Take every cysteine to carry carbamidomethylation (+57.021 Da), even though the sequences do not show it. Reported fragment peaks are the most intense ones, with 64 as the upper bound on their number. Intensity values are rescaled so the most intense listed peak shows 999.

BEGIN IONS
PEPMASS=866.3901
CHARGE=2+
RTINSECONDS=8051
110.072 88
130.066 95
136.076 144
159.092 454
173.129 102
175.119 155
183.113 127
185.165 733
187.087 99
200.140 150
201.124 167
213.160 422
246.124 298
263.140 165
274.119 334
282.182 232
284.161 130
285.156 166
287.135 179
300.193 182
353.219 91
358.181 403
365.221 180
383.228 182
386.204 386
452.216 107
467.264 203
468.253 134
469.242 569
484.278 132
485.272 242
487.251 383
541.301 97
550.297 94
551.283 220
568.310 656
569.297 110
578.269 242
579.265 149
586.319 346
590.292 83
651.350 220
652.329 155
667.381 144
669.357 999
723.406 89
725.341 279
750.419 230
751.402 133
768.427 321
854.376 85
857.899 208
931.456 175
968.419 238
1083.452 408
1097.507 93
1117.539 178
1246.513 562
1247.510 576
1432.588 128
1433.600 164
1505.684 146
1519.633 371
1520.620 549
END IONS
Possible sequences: {"LVSWYDNEFGYS[-18.0106]NR": "85%"}
Mass error: -1.9 ppm
Share of listed intensity explained: 37%
Cleavages seen: 10 of 13
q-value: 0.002
Interpreted peaks:
185.165  a2
1247.510  y10 isotope
1246.513  y10
159.092  immonium W
213.160  b2
1083.452  y9
358.181  y3
1519.633  y12
725.341  y6
578.269  y5
968.419  y8
282.182  b3-H2O
300.193  b3
1433.600  y11 isotope
175.119  y1
136.076  immonium Y
468.253  b4-H2O
1432.588  y11
854.376  y7

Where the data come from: Recorded for this sample: organism: Gallus gallus; fraction: high-pH fraction 7. The proteins had been digested by trypsin. For these measurements the instrument was Q Exactive and fragmentation was done by HCD.